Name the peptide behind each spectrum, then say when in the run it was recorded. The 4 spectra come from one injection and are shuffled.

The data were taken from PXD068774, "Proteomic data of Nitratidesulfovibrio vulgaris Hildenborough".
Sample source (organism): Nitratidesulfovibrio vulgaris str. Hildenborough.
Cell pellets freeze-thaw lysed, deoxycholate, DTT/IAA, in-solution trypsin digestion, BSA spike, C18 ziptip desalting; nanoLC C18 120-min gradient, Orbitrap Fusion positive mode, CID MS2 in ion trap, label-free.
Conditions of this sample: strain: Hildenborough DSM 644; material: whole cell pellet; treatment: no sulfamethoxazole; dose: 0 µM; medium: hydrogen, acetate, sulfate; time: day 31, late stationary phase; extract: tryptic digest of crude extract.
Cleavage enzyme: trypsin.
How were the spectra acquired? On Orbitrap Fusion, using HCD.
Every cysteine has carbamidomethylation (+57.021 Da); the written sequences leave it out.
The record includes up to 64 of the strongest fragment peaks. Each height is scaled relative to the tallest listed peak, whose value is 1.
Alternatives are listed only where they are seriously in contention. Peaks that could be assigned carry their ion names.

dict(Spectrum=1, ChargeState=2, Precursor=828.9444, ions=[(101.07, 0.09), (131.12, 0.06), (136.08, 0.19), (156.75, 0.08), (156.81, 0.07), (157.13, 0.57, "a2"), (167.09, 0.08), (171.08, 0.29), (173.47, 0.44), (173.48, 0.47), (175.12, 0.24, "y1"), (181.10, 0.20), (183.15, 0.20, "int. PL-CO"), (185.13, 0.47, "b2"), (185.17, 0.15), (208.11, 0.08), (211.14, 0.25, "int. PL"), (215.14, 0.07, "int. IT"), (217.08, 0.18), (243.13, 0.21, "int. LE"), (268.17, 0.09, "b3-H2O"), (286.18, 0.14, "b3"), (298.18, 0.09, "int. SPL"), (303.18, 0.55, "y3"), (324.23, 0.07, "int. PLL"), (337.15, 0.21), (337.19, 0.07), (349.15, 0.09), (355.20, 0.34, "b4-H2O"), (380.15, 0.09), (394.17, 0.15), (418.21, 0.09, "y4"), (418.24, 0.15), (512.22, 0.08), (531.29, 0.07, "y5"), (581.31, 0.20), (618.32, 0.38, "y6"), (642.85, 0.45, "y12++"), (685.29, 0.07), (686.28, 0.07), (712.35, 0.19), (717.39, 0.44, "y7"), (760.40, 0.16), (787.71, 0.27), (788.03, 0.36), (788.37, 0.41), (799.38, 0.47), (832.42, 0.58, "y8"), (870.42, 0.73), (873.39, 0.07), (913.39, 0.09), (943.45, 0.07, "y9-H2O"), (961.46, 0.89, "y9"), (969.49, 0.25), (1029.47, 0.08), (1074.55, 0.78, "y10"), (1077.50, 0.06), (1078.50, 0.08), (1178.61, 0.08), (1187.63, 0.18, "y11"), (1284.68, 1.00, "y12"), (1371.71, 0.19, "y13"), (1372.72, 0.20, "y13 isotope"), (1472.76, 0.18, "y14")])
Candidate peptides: {"AITSPLLEDVSIDGAR": 0.99}
RT (min): 78.0

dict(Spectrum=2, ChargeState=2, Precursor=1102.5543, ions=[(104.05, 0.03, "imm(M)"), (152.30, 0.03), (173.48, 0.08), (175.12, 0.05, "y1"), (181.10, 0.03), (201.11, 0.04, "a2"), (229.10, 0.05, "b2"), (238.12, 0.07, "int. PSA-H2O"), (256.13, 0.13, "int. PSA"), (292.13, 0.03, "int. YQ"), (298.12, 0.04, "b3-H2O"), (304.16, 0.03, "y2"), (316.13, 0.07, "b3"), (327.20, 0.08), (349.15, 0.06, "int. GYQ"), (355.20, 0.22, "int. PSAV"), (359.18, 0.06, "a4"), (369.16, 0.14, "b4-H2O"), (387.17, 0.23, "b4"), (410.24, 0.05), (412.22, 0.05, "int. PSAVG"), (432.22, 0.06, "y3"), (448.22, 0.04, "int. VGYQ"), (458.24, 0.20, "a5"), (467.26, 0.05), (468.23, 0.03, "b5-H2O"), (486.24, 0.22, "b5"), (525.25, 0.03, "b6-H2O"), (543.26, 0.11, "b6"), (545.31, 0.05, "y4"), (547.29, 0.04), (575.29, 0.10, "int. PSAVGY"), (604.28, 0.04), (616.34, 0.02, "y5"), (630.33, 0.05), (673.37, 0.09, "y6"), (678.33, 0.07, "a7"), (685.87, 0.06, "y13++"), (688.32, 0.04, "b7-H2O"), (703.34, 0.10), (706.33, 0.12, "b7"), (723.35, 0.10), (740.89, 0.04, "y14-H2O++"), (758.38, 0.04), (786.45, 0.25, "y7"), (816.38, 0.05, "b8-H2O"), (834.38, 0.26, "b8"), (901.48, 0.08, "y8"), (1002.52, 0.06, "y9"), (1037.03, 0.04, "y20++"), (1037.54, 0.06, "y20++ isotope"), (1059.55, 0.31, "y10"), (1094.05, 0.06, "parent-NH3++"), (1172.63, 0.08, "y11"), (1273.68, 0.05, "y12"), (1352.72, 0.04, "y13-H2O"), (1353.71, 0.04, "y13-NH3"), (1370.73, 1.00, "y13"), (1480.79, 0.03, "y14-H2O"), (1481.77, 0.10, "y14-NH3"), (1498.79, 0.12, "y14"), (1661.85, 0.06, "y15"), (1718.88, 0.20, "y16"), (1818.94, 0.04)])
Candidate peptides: {"MPSAVGYQPTLGTDLGALQER": 0.99}
RT (min): 80.6

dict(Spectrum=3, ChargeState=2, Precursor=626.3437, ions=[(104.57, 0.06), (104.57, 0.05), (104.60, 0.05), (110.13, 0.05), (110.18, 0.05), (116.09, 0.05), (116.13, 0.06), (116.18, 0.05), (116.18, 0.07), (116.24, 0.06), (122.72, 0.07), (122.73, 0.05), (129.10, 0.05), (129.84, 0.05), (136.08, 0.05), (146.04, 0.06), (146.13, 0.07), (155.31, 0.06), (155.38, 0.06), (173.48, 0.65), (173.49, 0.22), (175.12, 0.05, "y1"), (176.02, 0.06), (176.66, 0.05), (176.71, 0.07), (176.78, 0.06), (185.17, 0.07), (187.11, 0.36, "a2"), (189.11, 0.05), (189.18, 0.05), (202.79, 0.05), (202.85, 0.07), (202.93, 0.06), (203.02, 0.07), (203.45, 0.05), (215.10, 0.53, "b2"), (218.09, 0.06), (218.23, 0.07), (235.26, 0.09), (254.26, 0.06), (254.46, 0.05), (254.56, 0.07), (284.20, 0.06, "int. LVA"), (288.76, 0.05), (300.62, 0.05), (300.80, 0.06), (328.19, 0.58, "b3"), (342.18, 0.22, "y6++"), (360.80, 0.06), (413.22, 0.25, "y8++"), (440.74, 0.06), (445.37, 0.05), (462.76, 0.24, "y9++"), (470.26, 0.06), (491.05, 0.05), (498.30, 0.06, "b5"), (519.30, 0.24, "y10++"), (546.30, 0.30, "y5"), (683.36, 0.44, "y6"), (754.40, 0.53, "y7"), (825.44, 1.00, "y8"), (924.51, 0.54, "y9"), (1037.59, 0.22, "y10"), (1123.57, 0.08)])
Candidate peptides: {"DVLVAAHGNSLR": 0.99}
RT (min): 55.7

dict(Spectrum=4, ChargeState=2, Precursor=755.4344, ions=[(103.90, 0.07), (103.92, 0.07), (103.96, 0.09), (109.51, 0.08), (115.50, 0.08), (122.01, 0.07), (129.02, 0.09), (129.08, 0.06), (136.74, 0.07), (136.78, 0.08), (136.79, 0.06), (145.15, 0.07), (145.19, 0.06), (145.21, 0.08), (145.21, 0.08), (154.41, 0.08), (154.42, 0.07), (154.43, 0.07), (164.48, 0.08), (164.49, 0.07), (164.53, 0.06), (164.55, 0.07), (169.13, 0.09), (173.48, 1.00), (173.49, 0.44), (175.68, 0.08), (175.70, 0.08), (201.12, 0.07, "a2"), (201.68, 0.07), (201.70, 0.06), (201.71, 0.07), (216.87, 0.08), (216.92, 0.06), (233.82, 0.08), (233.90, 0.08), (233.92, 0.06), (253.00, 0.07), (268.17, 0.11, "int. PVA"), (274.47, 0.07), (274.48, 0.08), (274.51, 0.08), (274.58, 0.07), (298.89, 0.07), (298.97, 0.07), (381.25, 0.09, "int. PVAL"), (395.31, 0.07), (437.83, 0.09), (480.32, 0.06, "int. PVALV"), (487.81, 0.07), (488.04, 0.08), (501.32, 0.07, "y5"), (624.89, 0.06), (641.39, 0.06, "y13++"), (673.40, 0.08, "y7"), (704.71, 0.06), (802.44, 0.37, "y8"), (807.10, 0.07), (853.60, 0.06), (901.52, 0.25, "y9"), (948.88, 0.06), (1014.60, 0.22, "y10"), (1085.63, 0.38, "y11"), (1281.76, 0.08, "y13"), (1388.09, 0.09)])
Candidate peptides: {"EVPVALVETAIVGGR": 0.98}
RT (min): 92.7